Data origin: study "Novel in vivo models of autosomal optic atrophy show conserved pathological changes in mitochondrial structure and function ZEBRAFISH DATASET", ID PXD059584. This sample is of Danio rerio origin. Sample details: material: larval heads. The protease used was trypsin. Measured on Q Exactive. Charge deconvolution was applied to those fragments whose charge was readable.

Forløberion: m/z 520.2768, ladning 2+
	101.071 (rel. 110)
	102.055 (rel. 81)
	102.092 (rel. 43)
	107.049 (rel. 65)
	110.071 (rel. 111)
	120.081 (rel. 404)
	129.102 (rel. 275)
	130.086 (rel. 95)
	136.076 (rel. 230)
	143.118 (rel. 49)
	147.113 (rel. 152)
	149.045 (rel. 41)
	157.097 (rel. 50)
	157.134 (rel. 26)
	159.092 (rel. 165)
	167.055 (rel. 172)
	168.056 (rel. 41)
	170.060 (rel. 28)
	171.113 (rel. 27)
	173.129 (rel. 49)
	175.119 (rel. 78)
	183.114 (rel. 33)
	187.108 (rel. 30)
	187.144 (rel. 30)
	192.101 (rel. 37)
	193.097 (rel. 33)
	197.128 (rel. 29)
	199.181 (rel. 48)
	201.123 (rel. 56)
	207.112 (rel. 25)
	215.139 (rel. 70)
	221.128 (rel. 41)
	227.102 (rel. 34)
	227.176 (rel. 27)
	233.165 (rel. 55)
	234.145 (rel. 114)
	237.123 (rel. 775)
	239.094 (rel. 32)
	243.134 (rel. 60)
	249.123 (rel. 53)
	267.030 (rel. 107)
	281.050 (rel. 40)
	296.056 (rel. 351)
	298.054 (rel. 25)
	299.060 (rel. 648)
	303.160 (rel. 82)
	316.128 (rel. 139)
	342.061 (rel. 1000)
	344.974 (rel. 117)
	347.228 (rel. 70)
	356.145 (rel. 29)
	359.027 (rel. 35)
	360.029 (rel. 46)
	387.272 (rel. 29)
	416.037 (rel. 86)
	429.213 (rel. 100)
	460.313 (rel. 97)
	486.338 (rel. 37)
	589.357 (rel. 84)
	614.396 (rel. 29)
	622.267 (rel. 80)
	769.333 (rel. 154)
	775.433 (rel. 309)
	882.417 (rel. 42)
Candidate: TYWELLSK
Assignment confidence: secure, 99%
Molecular formula: C50H74N10O14
Monoisotopic mass: 1038.5386 Da
Precursor mass error: +0.4 ppm
Intensity explained: 33%
Bonds covered: 6 of 7
Protein match: Transcobalamin beta b (tcnbb, A2BFS9)
Matched peaks: 102.06 [Imm-E]; 129.10 [y1-H2O]; 130.09 [y1-NH3]; 136.08 [Imm-Y]; 147.11 [y1]; 159.09 [Imm-W]; 234.15 [y2]; 237.12 [a2]; 347.23 [y3]; 429.21 [internal-WEL]; 460.31 [y4]; 589.36 [y5]; 775.43 [y6]